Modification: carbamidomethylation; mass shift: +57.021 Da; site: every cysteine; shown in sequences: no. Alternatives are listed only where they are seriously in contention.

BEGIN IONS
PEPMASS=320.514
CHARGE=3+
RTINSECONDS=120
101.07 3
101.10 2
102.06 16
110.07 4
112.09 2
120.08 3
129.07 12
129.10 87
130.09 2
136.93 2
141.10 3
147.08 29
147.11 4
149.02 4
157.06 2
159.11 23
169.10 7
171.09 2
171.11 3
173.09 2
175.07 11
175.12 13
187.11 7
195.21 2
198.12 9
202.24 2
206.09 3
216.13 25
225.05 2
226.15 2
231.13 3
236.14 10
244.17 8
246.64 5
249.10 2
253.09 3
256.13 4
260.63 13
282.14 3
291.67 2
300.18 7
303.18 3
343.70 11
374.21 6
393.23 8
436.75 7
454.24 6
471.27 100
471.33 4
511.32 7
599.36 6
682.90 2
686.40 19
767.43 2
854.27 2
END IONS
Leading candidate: SSVSKPAQR
ID confidence: near certain
Modified residues: none | Theoretical neutral mass: 958.5196 Da | Share of listed intensity explained: 62% | Cleavages seen: 8 of 8 | Precursor neutral mass: 958.520 Da
What each peak is: 101.07 Q immonium, 112.09 R-NH3 immonium, 141.10 internal-PA-CO, 147.08 a2, 157.06 b2-H2O, 159.11 internal-SV-CO, 169.10 internal-PA, 175.07 b2, 175.12 y1, 187.11 internal-SV, 198.12 internal-SK-H2O, 216.13 internal-SK, 226.15 internal-KP, 236.14 y4^2+, 256.13 b3-H2O, 291.67 y5-NH3^2+, 300.18 y5^2+, 303.18 y2, 343.70 y6^2+, 374.21 y3, 393.23 y7^2+, 436.75 y8^2+, 454.24 y4-NH3, 471.27 y4, 599.36 y5, 686.40 y6

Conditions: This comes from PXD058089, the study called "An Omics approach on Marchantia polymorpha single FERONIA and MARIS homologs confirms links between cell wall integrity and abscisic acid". Species sampled: Marchantia polymorpha. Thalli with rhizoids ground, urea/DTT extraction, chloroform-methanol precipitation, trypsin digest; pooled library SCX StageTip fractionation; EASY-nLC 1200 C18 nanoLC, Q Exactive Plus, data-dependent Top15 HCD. Digested with trypsin. Instrument used: Q Exactive Plus. Fragmentation used: HCD.